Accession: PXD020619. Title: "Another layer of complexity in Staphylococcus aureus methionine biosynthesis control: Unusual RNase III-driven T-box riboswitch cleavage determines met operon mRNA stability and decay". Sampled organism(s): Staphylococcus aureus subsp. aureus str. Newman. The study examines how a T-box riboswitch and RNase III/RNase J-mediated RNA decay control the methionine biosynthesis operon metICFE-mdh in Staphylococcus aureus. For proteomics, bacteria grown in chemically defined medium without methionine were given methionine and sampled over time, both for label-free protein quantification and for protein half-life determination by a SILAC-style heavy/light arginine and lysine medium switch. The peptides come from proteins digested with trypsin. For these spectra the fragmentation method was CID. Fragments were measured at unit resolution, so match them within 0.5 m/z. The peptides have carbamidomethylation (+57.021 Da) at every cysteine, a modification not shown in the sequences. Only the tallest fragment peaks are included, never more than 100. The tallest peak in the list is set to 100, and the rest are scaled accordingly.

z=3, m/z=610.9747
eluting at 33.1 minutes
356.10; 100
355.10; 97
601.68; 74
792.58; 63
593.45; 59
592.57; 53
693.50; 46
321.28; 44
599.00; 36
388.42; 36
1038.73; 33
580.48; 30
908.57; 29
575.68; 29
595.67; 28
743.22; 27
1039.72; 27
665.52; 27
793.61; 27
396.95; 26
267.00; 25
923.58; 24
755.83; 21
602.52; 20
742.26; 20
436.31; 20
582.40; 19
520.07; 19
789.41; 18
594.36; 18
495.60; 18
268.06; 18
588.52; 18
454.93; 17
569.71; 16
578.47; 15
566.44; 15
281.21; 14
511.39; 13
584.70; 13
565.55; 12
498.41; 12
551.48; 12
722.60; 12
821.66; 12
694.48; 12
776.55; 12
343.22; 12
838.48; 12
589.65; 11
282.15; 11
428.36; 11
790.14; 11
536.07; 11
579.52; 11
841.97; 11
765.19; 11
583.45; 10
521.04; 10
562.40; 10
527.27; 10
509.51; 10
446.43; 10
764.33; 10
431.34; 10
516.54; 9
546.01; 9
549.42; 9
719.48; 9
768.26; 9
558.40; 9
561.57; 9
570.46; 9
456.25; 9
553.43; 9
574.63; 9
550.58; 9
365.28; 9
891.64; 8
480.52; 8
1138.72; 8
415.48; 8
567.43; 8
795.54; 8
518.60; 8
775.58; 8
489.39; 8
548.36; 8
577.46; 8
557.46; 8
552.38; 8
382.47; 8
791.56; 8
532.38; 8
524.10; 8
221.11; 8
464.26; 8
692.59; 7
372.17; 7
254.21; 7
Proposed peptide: SR(+10)PQTIVMDQNDDK(+8)R(+10), almost certain
PTMs: a heavy SILAC label on R2, a heavy SILAC label on K14 and a heavy SILAC label on R15
Formula: C54[13C]18H123N15[15N]10O27S
Precursor mass error: -1.4 ppm
From protein: NERD domain-containing protein (NWMN_1679, A0A0H3K8W5)
Location: 192-206
Species: Staphylococcus aureus
Precursor neutral mass: 1829.902 Da
Residues whose order the peaks leave open: S1-R2, P3-T5, K14-R15
Assigned peaks: 254.21 = b2, 321.28 = y2, 396.95 = b7^2, 436.31 = y3, 454.93 = y7^2, 520.07 = b9^2, 551.48 = y4, 562.40 = b5-H2O, 580.48 = b5, 665.52 = y5, 693.50 = b6, 694.48 = b6 13C, 776.55 = y6-NH3, 792.58 = b7, 908.57 = y7, 923.58 = b8, 1038.73 = b9, 1039.72 = b9 13C, 1138.72 = y9